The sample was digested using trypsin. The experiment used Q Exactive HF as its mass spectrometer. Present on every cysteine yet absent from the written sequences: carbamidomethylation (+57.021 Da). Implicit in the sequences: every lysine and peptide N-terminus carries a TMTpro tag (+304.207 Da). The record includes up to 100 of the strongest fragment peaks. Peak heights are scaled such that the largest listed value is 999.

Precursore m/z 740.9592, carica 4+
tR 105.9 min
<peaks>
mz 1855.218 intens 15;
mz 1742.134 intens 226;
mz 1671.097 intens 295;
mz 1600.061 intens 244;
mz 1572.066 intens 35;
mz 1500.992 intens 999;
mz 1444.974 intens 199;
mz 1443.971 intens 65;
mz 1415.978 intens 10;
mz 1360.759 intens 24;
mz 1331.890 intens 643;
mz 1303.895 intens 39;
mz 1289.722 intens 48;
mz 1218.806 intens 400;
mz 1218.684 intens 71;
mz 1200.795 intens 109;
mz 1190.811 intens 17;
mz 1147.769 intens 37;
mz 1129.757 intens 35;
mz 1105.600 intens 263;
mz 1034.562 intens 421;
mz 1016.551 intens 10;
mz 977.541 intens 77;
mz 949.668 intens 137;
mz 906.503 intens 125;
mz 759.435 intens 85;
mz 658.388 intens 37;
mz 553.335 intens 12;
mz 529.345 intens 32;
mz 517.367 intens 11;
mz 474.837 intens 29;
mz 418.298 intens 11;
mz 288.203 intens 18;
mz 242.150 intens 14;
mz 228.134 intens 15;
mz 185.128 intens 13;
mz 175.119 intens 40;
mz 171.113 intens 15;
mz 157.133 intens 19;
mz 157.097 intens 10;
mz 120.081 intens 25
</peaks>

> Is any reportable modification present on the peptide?
No, there is none to report.

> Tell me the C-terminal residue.
Arginine [R].

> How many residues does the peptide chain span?
Residues: 23.

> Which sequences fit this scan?
LVKPTAIIGVAAIAGAFTEQILR - very high, 99%

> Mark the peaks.
1331.890 (b_7); 1034.562 (y_9); 1218.806 (b_6); 1105.600 (y_10); 1444.974 (b_8); 949.668 (b_3); 906.503 (y_7); 1200.795 (b_6-H2O); 759.435 (y_6); 977.541 (y_8); 1218.684 (y_11); 1289.722 (y_12); 175.119 (y_1); 1303.895 (a_7); 658.388 (y_5); 1147.769 (b_5); 1129.757 (b_5-H2O); 529.345 (y_4); 120.081 (Imm-F); 1360.759 (y_13); 157.133 (internal-AI-CO); 288.203 (y_2); 1190.811 (a_6); 171.113 (internal-IG); 228.134 (internal-GVA); 242.150 (internal-QI); 185.128 (internal-AI); 553.335 (internal-PTAIIG); 418.298 (b_1); 517.367 (b_2); 1016.551 (y_9-H2O); 157.097 (internal-GV)

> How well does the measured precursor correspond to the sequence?
The theoretical m/z is 740.9594, which gives an error of -0.2 ppm.

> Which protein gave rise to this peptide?
Malic enzyme (Me3, A0A0G2K4C6), residues 459 to 481 (other genes whose proteins hold it: 1).

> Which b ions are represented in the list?
b1, b2, b3, b5, b6, b7 and b8.

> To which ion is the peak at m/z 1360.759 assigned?
m/z 1360.759 is y_13: the last 13 residues (AAIAGAFTEQILR), charge 1+.